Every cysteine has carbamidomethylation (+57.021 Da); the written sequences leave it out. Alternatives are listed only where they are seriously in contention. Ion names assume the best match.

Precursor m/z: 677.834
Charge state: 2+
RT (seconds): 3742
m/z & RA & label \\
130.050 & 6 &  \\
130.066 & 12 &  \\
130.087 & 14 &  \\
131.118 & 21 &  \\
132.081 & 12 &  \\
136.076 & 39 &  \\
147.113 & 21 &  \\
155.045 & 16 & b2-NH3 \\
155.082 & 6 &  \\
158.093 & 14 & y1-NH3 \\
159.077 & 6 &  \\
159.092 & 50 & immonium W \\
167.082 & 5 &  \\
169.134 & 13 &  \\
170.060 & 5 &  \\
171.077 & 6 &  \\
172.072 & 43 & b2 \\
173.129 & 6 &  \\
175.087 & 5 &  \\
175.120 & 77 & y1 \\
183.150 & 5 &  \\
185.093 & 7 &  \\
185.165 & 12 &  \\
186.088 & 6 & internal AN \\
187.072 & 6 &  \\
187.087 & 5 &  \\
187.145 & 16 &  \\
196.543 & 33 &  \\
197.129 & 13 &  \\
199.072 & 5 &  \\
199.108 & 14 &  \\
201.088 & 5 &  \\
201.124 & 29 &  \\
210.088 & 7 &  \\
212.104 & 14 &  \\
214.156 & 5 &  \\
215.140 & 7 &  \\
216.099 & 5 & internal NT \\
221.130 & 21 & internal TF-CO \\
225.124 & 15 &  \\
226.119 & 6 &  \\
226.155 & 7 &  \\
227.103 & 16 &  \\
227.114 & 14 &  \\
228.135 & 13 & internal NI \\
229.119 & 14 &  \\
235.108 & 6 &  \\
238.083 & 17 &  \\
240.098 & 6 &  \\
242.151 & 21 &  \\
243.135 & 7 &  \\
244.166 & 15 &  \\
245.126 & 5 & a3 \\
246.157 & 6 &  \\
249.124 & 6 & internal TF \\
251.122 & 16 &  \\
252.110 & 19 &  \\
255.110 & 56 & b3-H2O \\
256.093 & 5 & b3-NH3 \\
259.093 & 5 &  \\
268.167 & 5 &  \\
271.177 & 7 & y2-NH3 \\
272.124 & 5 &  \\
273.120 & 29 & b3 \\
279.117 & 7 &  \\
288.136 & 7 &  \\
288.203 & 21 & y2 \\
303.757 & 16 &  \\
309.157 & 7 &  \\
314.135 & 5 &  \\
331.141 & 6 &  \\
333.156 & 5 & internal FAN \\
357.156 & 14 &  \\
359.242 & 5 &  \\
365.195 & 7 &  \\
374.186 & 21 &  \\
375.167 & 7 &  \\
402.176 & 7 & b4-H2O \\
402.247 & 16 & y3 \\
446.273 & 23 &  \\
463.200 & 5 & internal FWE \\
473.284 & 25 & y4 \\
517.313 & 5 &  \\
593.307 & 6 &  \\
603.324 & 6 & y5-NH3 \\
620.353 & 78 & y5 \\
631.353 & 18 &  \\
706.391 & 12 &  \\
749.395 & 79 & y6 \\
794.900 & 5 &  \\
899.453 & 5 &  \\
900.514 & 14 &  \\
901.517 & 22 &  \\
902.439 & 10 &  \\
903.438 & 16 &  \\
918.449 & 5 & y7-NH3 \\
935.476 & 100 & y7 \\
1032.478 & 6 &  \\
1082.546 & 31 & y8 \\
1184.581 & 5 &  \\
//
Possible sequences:
- GNTFWEFANIR | almost certain
Modifications: none; Monoisotopic mass: 1353.6466 Da; Bonds covered: 9 of 10; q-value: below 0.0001; Taxon: Equus caballus; Neutral mass: 1353.653 Da
Another precursor seems to contribute: NHLVEIPPNLPSSLVELR [z=3] - 252.110: b2, 365.195: b3, 593.307: b5, 706.391: b6, 900.514: y8

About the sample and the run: The sample under study is from Equus caballus. Sample details: material: dental pulp of cheek tooth; extract: guanidine hydrochloride extract. Digested with trypsin. Acquisition instrument: Q Exactive HF.